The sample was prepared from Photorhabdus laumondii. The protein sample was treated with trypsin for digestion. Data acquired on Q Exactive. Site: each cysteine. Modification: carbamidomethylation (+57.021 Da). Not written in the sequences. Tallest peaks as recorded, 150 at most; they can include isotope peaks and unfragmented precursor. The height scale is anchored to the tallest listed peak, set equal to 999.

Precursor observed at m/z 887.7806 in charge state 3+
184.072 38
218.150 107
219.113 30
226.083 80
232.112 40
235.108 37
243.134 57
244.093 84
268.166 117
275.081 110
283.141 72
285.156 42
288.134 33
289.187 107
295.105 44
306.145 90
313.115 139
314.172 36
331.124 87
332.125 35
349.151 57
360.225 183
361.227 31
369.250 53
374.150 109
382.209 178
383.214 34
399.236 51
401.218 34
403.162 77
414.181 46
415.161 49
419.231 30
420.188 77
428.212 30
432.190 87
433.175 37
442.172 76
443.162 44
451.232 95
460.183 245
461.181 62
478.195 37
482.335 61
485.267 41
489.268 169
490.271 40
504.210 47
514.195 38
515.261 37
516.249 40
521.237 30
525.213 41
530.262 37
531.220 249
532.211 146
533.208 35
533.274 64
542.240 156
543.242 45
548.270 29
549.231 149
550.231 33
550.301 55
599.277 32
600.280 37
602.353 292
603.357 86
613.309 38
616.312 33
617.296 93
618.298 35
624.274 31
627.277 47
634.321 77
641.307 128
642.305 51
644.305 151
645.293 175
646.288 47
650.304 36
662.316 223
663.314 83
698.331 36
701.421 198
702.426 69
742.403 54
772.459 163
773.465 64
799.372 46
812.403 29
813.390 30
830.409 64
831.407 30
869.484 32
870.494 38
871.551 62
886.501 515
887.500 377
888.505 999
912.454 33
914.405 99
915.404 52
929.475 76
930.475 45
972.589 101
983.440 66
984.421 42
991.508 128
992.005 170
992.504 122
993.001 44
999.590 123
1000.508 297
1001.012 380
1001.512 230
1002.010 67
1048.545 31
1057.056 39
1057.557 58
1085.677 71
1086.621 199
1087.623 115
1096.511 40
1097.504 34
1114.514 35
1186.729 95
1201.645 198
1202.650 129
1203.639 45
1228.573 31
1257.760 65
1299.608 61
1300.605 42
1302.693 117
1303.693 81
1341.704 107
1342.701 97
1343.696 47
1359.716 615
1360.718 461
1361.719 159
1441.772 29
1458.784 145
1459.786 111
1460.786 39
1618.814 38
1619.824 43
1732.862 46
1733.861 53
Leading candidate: ENSFALPAVNCVGTDSINAVLEAAAK
Assignment confidence: very strong, 99%
Elemental formula: C114H185N31O40S | Cleavages seen: 21 of 25 | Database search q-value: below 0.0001 | Source protein: Fructose-bisphosphate aldolase (fbaA, A0A6L9JJG4) | Protein positions: 27-52 | Neutral mass: 2660.320 Da | Stretches of unproven order: E1-N2, P7-A8, I17-N18, A25-K26
Peak assignments: 218.150 y2; 289.187 y3; 360.225 y4; 489.268 y5; 602.353 y6; 701.421 y7; 772.459 y8; 999.590 y10; 1086.621 y11; 1201.645 y12; 1302.693 y13; 1359.716 y14; 1458.784 y15; 1618.814 y16; 1732.862 y17; 1000.508 y20^2; 1057.056 y21^2; 244.093 b2; 331.124 b3; 478.195 b4; 549.231 b5; 662.316 b6; 830.409 b8; 929.475 b9; 1341.704 y14-H2O; 991.508 y20-H2O^2; 992.005 y20-NH3^2; 1048.545 y21-NH3^2; 226.083 b2-H2O; 313.115 b3-H2O; 460.183 b4-H2O; 531.220 b5-H2O; 644.305 b6-H2O; 645.293 b6-NH3; 812.403 b8-H2O; 912.454 b9-NH3; 521.237 a5; 634.321 a6; 219.113 FA internal; 235.108 SF internal; 243.134 LE internal; 268.166 PAV internal; 275.081 NC internal; 285.156 AVN internal; 288.134 SFA-H2O internal; 306.145 SFA internal; 314.172 LEA internal; 349.151 NSF internal; 374.150 VNC internal; 382.209 PAVN internal; 419.231 SFAL internal; 420.188 NSFA internal; 542.240 PAVNC internal; 641.307 PAVNCV internal; 332.125 b3 M+1; 361.227 y4 M+1; 383.214 PAVN internal M+1; 461.181 b4-H2O M+1; 490.271 y5 M+1; 543.242 PAVNC internal M+1; 550.231 b5 M+1; 603.357 y6 M+1; 642.305 PAVNCV internal M+1; 646.288 b6-NH3 M+1; 663.314 b6 M+1; 702.426 y7 M+1; 773.465 y8 M+1; 831.407 b8 M+1; 930.475 b9 M+1; 992.504 y20-NH3^2 M+1; 993.001 y20-NH3^2 M+2; 1001.012 y20^2 M+1; 1001.512 y20^2 M+2; 1002.010 y20^2 M+3; 1057.557 y21^2 M+1; 1087.623 y11 M+1; 1202.650 y12 M+1; 1203.639 y12 M+2; 1303.693 y13 M+1; 1342.701 y14-H2O M+1; 1343.696 y14-H2O M+2; 1360.718 y14 M+1; 1361.719 y14 M+2; 1459.786 y15 M+1; 1460.786 y15 M+2; 1619.824 y16 M+1; 1733.861 y17 M+1
Another precursor seems to contribute: SDMGGAATLTGALALAISR (2+), giving 972.589 y10; 1085.677 y11; 1186.729 y12; 1257.760 y13